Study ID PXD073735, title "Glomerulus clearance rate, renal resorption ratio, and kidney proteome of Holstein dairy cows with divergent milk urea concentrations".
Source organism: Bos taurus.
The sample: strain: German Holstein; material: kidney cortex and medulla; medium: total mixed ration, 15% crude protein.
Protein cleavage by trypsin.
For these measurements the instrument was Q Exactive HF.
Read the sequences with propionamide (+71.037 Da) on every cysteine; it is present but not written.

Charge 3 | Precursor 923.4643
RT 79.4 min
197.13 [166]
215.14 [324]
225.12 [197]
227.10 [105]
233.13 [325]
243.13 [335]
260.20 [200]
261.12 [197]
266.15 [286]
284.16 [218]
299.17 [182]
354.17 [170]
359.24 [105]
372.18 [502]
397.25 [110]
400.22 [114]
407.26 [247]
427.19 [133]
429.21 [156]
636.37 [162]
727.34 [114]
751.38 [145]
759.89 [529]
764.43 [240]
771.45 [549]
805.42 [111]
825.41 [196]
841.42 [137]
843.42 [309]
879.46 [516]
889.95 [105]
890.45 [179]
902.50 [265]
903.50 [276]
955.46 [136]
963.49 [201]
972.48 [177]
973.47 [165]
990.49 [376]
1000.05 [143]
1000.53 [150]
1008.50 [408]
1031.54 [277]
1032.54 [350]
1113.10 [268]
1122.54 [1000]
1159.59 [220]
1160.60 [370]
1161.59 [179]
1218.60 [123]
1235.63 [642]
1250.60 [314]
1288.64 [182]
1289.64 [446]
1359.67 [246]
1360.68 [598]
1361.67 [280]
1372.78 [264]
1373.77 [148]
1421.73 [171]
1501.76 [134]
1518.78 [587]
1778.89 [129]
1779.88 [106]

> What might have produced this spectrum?
1. GQLTTDQVFPYPSVLNEDQTQFLK [0.99]

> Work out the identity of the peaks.
internal-LT-H2O 197.13; internal-LT 215.14; internal-PY-CO 233.13; y2 260.20; internal-PY 261.12; internal-PSV-H2O 266.15; internal-PSV 284.16; b3 299.17; internal-PSVL 397.25; b4 400.22; y3 407.26; y5 636.37; y13-NH3²⁺ 751.38; y13²⁺ 759.89; y6 764.43; b8-H2O 825.41; y14²⁺ 841.42; b8 843.42; y7 879.46; y15²⁺ 889.95; y15²⁺ M+1 890.45; y16²⁺ 963.49; b9-H2O 972.48; b9-NH3 973.47; b9 990.49; y8 1008.50; y9 1122.54; y10-NH3 1218.60; y10 1235.63; b11 1250.60; y12 1421.73; y13-NH3 1501.76; y13 1518.78; y15 1778.89
Probable second peptide in the scan: EIEIAEQEMPALMALR [z=2] - b2 243.13; y3 359.24; b3 372.18; y7 771.45; y8 902.50; y9 1031.54; y11 1288.64; y12 1359.67